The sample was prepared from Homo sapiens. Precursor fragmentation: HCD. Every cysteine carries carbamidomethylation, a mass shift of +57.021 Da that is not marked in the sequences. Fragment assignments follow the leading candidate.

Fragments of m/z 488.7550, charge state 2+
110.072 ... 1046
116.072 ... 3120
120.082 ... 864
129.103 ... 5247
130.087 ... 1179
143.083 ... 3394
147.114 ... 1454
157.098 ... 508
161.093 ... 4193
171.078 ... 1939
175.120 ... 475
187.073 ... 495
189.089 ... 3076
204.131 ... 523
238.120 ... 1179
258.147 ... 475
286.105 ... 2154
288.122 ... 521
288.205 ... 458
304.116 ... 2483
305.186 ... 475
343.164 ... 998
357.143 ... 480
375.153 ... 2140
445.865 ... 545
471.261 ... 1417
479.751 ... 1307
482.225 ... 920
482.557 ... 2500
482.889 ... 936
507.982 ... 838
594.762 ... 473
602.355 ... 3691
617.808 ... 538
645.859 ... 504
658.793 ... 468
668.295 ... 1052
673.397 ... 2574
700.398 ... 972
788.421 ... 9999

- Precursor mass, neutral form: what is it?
  The calculation (m/z − 1.00728) × 2 returns 975.495 Da.

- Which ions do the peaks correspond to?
  y8 788.421
y1-H2O 129.103
a2 161.093
y6 602.355
b2 189.089
y7 673.397
b3 304.116
b3-H2O 286.105
b4 375.153
b2-H2O 171.078
y1 147.114
y5-H2O 471.261
precursor-H2O++ 479.751
y1-NH3 130.087
internal PSAS 343.164
internal TDA 288.122
internal DA 187.073
b4-H2O 357.143
y3 305.186

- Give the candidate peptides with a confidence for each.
  STDALPSASK, firm, 99%

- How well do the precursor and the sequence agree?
  m/z (calc) = 488.7509; error = +8.3 ppm.

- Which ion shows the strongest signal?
  Peak at m/z 788.421, assigned y8: the last 8 residues (DALPSASK), charge 1+.

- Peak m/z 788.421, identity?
  The peak at m/z 788.421 is y8: the last 8 residues (DALPSASK), charge 1+.

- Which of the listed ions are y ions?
  y1, y3, y6, y7 and y8.